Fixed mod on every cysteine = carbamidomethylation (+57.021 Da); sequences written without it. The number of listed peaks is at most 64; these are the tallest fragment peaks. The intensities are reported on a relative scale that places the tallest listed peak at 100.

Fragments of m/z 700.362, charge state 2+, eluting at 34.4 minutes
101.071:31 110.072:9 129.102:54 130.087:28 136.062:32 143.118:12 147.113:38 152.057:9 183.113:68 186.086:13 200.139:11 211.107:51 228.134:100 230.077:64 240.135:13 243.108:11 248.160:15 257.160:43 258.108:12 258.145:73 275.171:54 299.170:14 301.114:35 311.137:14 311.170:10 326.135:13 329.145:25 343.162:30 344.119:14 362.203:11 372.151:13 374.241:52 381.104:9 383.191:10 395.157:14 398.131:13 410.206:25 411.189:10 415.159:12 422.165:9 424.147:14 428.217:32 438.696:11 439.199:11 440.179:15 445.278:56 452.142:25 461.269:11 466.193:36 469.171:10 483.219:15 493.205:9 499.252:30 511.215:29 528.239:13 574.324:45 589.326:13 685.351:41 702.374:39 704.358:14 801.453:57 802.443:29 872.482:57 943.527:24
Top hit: LNDNAAVQEAVQK
Conf.: 0.99
Mods: none
Elemental formula: C58H98N18O22
Monoisotopic mass: 1398.7103 Da
Share of listed intensity explained: 71%
Bond coverage: 11 of 12
Source protein: Foldase protein PrsA (prsA, P24327)
Measured neutral mass: 1398.709 Da
Peaks accounted for:
101.07,Q immonium
129.10,y1-H2O
130.09,y1-NH3
147.11,y1
186.09,internal NA
200.14,a2
211.11,b2-NH3
228.13,b2
230.08,internal ND
257.16,y2-H2O
258.11,internal QE
258.15,y2-NH3
275.17,y2
299.17,internal AVQ
301.11,internal DNA
311.14,internal QEA-H2O
326.14,b3-NH3
329.15,internal QEA
343.16,b3
344.12,internal NDN
372.15,internal DNAA
374.24,y3
415.16,internal NDNA
428.22,internal AVQE
439.20,b4-H2O
440.18,b4-NH3
445.28,y4
511.22,b5-NH3
528.24,b5
574.32,y5
685.35,y6-NH3
702.37,y6
801.45,y7
872.48,y8
943.53,y9

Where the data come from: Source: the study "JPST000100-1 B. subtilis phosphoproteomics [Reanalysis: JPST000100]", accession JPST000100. Derived from Bacillus subtilis. Cleaved with trypsin. The peptides were measured on TripleTOF 5600.